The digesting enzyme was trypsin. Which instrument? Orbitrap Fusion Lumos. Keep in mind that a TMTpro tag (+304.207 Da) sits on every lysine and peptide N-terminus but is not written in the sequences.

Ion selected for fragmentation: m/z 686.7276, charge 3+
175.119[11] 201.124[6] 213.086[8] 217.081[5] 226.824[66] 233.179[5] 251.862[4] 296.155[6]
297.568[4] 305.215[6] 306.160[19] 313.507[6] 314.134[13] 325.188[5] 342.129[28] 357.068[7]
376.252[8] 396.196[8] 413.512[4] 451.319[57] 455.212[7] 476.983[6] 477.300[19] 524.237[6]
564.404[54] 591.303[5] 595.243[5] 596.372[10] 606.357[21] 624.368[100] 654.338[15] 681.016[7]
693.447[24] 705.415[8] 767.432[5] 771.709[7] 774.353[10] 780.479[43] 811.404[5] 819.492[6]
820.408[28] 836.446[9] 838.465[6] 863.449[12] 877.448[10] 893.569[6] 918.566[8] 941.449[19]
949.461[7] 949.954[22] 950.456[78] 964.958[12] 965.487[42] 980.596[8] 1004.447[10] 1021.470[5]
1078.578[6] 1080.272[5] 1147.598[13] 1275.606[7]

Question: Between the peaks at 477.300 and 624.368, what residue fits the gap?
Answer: Measured gap 147.068 versus residue mass 147.068: a match to phenylalanine (F).

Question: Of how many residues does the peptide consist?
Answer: 13 residues long.

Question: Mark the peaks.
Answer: int. LS 201.124, int. PN[Deamidated] 213.086, int. SE 217.081, intact tag 305.215, int. PN[Deamidated]E 342.129, b1 376.252, y1 451.319, int. PN[Deamidated]EL 455.212, b2 477.300, y2 564.404, a3 596.372, b3-H2O 606.357, b3 624.368, y3 693.447, y4 780.479, b5 836.446, y5 893.569, b6 965.487, y6 980.596, b7 1078.578, b8-H2O 1147.598

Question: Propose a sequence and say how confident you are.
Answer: ATFPN[Deamidated]ELSLSELK
Assignment confidence: 95%
Also possible: n/a